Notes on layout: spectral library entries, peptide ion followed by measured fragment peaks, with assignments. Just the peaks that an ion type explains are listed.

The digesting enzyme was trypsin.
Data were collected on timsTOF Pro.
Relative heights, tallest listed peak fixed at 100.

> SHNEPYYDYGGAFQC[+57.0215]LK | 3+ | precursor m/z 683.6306
261.124	7	int PY
339.144	13	b3
436.162	10	int FQC[+57.0215]
468.181	25	b4
513.745	19	y9-NH3++
531.258	8	y4-NH3
548.283	8	y4
565.243	24	b5
695.357	50	y5
728.300	85	b6
766.390	13	y6
823.405	58	y7
873.350	7	b7-H2O
880.432	100	y8
989.354	7	b8-NH3
1006.397	16	b8
1043.491	34	y9
1158.537	29	y10
Probability correct: 99%

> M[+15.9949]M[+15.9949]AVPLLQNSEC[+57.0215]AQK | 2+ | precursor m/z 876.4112
295.081	6	b2
302.118	7	b3-CH4SO
338.114	4	a3
348.105	3	b3-H2O
366.115	22	b3
401.188	7	b4-CH4SO
437.190	30	a4
452.284	3	int PLLQ
465.184	79	b4
506.240	5	y4
675.325	3	b6
693.855	6	y12++
788.406	2	b7
836.362	11	y7
964.423	21	y8
1077.492	21	y9
1190.569	3	y10
1287.632	100	y11
1386.712	2	y12
1751.812	48	precursor
Probability correct: 99%

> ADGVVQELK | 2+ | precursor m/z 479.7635
240.097	6	int QE-H2O
244.094	9	b3
258.107	6	int QE
260.198	34	y2
272.126	8	int DGV
343.164	6	b4
353.185	6	int QEL-H2O
357.177	45	int VQE
371.191	29	int QEL
371.229	45	y3-H2O
389.240	18	y3
499.287	18	y4-H2O
500.270	69	y4-NH3
517.295	36	y4
598.362	8	y5-H2O
616.371	100	y5
715.433	10	y6
772.457	43	y7
887.477	9	y8
Probability correct: 99%

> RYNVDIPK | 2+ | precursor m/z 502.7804
320.176	2	b2
417.184	2	b3-NH3
434.214	8	b3
505.287	4	a4
515.280	3	b4-H2O
533.287	5	b4
631.282	14	b5-NH3
648.310	100	b5
733.401	5	a6
744.373	2	b6-NH3
761.392	5	b6
Probability correct: 90%